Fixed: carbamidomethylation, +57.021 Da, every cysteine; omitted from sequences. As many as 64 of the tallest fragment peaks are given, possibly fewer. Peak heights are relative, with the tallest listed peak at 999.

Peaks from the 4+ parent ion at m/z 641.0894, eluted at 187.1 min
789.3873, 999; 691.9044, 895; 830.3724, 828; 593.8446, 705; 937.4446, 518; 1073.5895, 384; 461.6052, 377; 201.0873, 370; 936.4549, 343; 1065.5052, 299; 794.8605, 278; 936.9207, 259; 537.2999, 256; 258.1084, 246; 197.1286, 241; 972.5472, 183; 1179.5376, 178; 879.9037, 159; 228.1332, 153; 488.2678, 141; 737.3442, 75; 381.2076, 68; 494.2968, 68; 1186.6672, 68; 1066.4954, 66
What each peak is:
197.1286	int PV
228.1332	int GAV
461.6052	y(15)³⁺
537.2999	y(12)²⁺
593.8446	y(13)²⁺
691.9044	y(15)²⁺
789.3873	b(7)
936.4549	b(8)
972.5472	y(11)
1065.5052	b(9)
1073.5895	y(12)
1179.5376	b(10)
1186.6672	y(13)
Top candidate: AIRDGEFFENPVLTGAVDKAVGAGK
Est. probability: 0.90
Modifications: none
Molecular formula: C114H181N31O36
Calculated mass: 2560.3286 Da
Protein match: 2,3-bisphosphoglycerate-independent phosphoglycerate mutase (gpmI, Q88CX4)
Residues: 87-111

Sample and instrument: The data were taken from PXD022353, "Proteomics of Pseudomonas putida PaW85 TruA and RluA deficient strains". Sample from Pseudomonas putida KT2440. Experimental condition: strain: PaW85 (KT2440 isogenic); material: whole cells; genotype: wild type; medium: M9 glucose + casamino acids; time: mid-log phase. Proteins were cut into peptides with trypsin. Source instrument: LTQ Orbitrap XL.